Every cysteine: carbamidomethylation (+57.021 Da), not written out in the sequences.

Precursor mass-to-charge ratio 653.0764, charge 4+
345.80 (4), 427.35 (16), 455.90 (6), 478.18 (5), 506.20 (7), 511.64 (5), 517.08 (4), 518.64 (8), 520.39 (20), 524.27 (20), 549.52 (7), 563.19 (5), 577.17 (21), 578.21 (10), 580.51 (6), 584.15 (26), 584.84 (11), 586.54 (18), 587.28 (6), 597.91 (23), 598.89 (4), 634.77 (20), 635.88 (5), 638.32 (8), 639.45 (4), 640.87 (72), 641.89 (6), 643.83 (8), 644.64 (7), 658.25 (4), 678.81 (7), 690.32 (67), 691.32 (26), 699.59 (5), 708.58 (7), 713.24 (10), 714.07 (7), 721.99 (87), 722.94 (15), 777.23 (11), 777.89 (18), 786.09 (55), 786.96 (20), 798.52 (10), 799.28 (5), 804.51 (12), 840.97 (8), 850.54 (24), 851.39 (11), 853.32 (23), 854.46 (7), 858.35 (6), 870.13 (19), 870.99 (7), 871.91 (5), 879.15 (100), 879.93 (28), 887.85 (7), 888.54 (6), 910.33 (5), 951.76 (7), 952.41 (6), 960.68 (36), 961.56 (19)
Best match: RYEQIYGEQFTPCQLLLDHAK (99%)
Molecular formula: C117H177N31O35S; Calculated mass: 2608.2744 Da; Precursor error: +0.8 ppm; Matched intensity: 63%; Backbone bonds with an ion: 7 of 20; Order not shown by the fragments: R1-Q4, F10-T11, P12-K21
Marked peaks: 597.91 (y10++) | 721.99 (y12++ +FT) | 786.09 (y13++ +Q) | 524.27 (y13+++) | 850.54 (y14++ +E) | 879.15 (y15++ +G) | 586.54 (y15+++) | 960.68 (y16++ +Y) | 640.87 (y16+++) | 577.17 (b4+) | 690.32 (b5+ +I) | 853.32 (b6+ +Y) | 427.35 (b6++) | 910.33 (b7+ +G) | 520.39 (b8++ +E) | 584.15 (b9++ +Q) | 578.21 (b4+ iso1) | 691.32 (b5+ iso1) | 854.46 (b6+ iso1)

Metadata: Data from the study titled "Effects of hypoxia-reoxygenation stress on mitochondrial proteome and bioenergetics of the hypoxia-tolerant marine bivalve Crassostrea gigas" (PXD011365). This sample is of Magallana gigas origin. Sample conditions: material: gill mitochondria; extract: phosphoprotein-enriched mitochondrial proteins. Protease for the digest: trypsin. Fragments were measured at unit resolution, so match them within 0.5 m/z.